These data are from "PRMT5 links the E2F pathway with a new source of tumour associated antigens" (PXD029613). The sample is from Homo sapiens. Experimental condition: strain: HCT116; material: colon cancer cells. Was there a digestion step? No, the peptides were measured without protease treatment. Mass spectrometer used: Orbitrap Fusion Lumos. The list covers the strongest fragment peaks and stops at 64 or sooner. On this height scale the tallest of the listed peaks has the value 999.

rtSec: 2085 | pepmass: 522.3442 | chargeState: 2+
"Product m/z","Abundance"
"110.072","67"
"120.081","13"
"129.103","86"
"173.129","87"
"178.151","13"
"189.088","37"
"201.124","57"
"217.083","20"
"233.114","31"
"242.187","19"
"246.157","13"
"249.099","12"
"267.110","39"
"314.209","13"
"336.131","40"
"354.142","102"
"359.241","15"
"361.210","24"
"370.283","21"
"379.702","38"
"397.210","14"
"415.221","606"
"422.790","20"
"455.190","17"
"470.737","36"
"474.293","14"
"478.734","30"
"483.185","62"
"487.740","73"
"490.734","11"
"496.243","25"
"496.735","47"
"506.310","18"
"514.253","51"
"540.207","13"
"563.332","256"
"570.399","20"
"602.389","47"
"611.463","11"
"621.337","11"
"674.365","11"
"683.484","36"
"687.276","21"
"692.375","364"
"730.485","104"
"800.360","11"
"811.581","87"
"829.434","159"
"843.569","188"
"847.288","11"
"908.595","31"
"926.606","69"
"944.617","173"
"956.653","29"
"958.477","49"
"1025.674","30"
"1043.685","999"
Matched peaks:
233.114  y2
361.210  y3
474.293  y4
602.389  y5
730.485  y6
843.569  y7
956.653  y8
201.124  b2
314.209  b3
570.399  b5
683.484  b6
811.581  b7
926.606  b8
908.595  b8-H2O
173.129  a2
1043.685  parent
Rank 1: SLIKKIKDV
How sure: very high, 99%
Molecular formula: C48H90N12O13
Calculated monoisotopic mass: 1042.6750 Da
Error: -1.1 ppm
Cleavages seen: 8 of 8
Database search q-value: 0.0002
Organism: Homo sapiens
Measured neutral mass: 1042.674 Da
Residues whose order the peaks leave open: none
Another precursor seems to contribute: SEHEGFLRA, charge 2, m/z 523.26; its peaks: b2 217.083, y2 246.157, b3 354.142, y3 359.241, b4 483.185, y4 506.310, b5 540.207, y5 563.332, b6 687.276, y6 692.375, b7 800.360, y7 829.434, y8 958.477